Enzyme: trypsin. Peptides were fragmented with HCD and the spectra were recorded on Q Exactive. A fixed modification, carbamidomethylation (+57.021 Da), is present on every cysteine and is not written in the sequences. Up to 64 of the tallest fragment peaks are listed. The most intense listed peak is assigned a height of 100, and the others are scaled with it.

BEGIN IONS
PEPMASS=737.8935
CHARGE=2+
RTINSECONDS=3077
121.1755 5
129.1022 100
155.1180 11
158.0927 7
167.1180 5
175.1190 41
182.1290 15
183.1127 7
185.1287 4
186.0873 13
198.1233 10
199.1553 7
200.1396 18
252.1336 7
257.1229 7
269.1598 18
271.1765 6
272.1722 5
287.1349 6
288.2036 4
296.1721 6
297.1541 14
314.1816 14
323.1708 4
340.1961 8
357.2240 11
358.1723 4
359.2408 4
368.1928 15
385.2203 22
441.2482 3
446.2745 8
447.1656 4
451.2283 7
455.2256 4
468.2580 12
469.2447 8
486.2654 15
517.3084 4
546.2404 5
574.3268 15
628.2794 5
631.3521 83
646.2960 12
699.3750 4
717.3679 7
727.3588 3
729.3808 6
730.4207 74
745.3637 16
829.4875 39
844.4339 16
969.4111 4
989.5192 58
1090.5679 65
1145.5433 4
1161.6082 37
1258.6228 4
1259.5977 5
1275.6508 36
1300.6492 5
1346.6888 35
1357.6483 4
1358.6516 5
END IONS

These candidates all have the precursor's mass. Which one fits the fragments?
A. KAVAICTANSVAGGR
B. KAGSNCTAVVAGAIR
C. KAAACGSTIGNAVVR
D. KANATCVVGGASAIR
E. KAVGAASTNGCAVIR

D, which is KANATCVVGGASAIR.

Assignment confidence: confident
Peak annotations: y1 (175.1190) | y2 (288.2036) | y3 (359.2408) | y4 (446.2745) | y5 (517.3084) | y6 (574.3268) | y7 (631.3521) | y8 (730.4207) | y9 (829.4875) | y10 (989.5192) | y11 (1090.5679) | y12 (1161.6082) | y13 (1275.6508) | y14 (1346.6888) | b2 (200.1396) | b3 (314.1816) | b4 (385.2203) | b5 (486.2654) | b6 (646.2960) | b7 (745.3637) | b8 (844.4339) | b9 2+ (451.2283) | y1-NH3 (158.0927) | y2-NH3 (271.1765) | y13-NH3 (1258.6228) | b2-H2O (182.1290) | b2-NH3 (183.1127) | b3-H2O (296.1721) | b3-NH3 (297.1541) | b4-NH3 (368.1928) | b5-H2O (468.2580) | b5-NH3 (469.2447) | b6-H2O (628.2794) | b7-H2O (727.3588) | a4 (357.2240) | a7 (717.3679) | precursor-NH3 2+ (729.3808) | int AI (185.1287) | int AN (186.0873) | int ANA (257.1229) | int NAT (287.1349) | int ANAT (358.1723) | int NATC (447.1656)